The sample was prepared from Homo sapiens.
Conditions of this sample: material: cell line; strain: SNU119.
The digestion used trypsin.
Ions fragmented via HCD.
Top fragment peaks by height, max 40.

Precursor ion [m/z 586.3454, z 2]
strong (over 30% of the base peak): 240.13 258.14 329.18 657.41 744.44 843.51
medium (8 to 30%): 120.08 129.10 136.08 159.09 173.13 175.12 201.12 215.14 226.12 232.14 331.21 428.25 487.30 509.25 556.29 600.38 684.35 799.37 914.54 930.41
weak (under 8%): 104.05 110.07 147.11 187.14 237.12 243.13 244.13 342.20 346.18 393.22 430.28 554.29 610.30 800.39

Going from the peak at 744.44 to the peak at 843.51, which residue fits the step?
The gap comes to 99.07. The residue that fits is valine (V), residue mass 99.07.

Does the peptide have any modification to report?
Yes, this peptide carries carbamylation on the N-terminus.

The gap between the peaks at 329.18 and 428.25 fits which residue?
gap=99.07; residue=valine (V); residue mass=99.07

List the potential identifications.
[Carbamyl]-TLAVSGLGVVGR
Est. probability: 99%

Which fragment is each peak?
y1+ +R = 175.12; y2+ +G = 232.14; y3+ +V = 331.21; y4+ +V = 430.28; y5+ +G = 487.30; y6+ +L = 600.38; y7+ +G = 657.41; y8+ +S = 744.44; y9+ +V = 843.51; y10+ +A = 914.54; b2+ +[Carbamyl]-TL = 258.14; b3+ +A = 329.18; b4+ +V = 428.25; b2-H2O+ = 240.13; b6-H2O+ = 554.29; VSG-H2O internal = 226.12; VSG internal = 244.13

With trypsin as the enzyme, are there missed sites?
It has none.